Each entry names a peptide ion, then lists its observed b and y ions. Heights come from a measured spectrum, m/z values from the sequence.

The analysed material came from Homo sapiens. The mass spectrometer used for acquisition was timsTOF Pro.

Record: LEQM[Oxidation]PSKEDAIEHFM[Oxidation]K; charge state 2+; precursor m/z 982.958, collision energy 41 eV
294.148	100	y2
371.193	63	b3
441.217	81	y3
518.228	57	b4
578.276	65	y4
615.281	53	b5
707.318	44	y5
830.408	73	b7
891.439	16	y7
959.450	48	b8
1006.466	35	y8
1074.477	53	b9
1135.509	65	y9
1145.514	28	b10
1258.598	25	b11
1263.604	16	y10
1387.641	43	b12
1524.700	43	b13

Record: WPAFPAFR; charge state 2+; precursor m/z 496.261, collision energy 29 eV
322.187	14	y2
355.176	34	b3
393.224	32	y3
490.277	36	y4
637.346	44	y5
708.383	49	y6
805.436	100	y7

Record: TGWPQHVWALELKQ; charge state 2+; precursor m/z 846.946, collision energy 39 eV
275.171	33	y2
345.156	48	b3
388.255	88	y3
442.208	41	b4
517.298	100	y4
570.267	41	b5
630.382	55	y5
701.419	49	y6
707.326	98	b6
806.394	83	b7
887.499	58	y7
986.567	20	y8
992.474	28	b8
1063.511	28	b9
1123.626	38	y9
1176.595	41	b10
1305.637	38	b11
1348.737	24	y11
1418.722	22	b12

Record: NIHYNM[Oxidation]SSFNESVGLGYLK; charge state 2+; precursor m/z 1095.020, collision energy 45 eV
365.193	33	b3
423.260	39	y3
480.282	100	y4
528.257	94	b4
642.299	14	b5
650.387	31	y6
789.335	44	b6
836.488	94	y8
1353.553	12	b11